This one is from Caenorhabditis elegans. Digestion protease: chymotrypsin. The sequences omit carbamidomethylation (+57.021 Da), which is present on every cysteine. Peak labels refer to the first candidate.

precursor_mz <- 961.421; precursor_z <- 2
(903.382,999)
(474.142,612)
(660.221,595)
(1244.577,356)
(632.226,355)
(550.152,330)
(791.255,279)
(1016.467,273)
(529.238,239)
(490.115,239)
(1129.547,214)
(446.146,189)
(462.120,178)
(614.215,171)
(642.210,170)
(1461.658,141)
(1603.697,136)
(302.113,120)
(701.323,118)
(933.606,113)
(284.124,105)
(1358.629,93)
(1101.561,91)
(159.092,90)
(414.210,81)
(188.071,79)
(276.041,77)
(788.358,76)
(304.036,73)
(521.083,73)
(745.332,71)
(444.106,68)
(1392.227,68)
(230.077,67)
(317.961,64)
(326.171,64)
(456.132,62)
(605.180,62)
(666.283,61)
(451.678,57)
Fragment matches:
414.21 → b4
529.24 → b5
701.32 → b7
788.36 → b8
903.38 → b9
1016.47 → b10
1129.55 → b11
1244.58 → b12
1358.63 → b13
745.33 → b14^2
1603.70 → b15
302.11 → y2-17
1101.56 → a11
159.09 → imm(W)
Call: DRAADTASDILDNMNNW
Confidence: 99%
Calculated monoisotopic mass: 1920.8272 Da
Backbone bonds with an ion: 11 of 16
From protein: Putative glucosylceramidase 1 (gba-1, O16580)
Residues: 376-392
Protein's organism: Caenorhabditis elegans
Neutral mass: 1920.827 Da
Order not shown by the fragments: D1-A4, T6-A7, N16-W17